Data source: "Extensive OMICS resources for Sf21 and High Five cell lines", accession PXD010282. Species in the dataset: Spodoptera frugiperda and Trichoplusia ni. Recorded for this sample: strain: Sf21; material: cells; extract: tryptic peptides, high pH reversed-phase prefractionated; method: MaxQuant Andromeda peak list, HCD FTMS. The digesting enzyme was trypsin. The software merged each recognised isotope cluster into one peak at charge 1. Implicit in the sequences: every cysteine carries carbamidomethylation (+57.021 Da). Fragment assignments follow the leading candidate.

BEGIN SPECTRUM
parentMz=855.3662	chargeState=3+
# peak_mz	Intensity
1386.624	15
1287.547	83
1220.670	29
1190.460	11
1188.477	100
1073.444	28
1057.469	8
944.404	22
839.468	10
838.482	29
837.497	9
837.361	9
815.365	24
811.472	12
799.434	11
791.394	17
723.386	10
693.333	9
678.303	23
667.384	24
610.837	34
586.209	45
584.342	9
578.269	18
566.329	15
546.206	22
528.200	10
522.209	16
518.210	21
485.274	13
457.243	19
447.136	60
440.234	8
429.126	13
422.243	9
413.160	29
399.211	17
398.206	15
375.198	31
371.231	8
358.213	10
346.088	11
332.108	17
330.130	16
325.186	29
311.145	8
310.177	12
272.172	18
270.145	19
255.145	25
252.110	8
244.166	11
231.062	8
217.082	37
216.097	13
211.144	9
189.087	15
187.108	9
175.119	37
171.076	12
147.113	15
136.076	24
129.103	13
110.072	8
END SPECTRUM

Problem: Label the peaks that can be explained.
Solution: 175.119 -> y1+, 375.198 -> y3+, 678.303 -> y6+, 815.365 -> y7+, 944.404 -> y8+, 1073.444 -> y9+, 1188.477 -> y10+, 1287.547 -> y11+, 1386.624 -> y12+, 217.082 -> b2+, 332.108 -> b3+, 447.136 -> b4+, 546.206 -> b5+, 429.126 -> b4-H2O+, 189.087 -> a2+, 518.210 -> a5+, 187.108 -> internal-VS, 216.097 -> internal-TN, 231.062 -> internal-DD, 330.130 -> internal-DDV, 346.088 -> internal-DDD, 110.072 -> imm. H

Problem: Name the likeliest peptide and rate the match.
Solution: TDDDVVSSTNGSVVN[Deamidated]EEHSTDAER
Chance of being right: 99%